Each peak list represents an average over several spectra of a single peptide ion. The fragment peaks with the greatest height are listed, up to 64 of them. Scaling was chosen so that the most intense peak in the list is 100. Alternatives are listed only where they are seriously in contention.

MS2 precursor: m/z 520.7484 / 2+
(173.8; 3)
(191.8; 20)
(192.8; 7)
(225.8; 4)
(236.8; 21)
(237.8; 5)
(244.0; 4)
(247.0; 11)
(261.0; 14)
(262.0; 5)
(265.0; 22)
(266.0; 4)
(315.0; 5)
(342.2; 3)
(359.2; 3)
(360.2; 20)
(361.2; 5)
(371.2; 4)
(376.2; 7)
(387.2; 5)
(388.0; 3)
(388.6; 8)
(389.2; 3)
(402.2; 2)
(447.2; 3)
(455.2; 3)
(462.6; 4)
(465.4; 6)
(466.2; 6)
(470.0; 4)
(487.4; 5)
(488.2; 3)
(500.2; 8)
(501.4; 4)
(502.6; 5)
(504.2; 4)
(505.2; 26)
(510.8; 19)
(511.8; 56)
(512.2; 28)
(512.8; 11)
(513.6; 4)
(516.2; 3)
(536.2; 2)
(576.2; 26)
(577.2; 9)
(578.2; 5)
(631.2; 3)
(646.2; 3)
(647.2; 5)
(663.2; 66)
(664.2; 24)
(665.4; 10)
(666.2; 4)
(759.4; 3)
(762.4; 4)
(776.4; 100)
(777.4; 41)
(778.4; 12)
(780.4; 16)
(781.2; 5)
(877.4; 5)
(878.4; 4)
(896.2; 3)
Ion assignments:
ion	m/z
b2-H2O	247.0
y2	261.0
b2	265.0
y3-NH3	359.2
b3-H2O	360.2
b3-H2O M+1	361.2
y3	376.2
b4-H2O	447.2
b4	465.4
y4	505.2
p-H2O++	511.8
b5	536.2
y5	576.2
y5 M+1	577.2
b6-H2O	647.2
y6	663.2
y6 M+1	664.2
y7-NH3	759.4
b7-H2O	762.4
y7	776.4
y7 M+1	777.4
b7	780.4
Best candidate: YTISAEDNK
P(correct): 99%
Modified residues: none; Formula: C44H69N11O18; Monoisotopic mass: 1039.4822 Da

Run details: The biological source of the sample is Danio rerio. Precursor fragmentation: CID. Fragment tolerance: 0.5 m/z.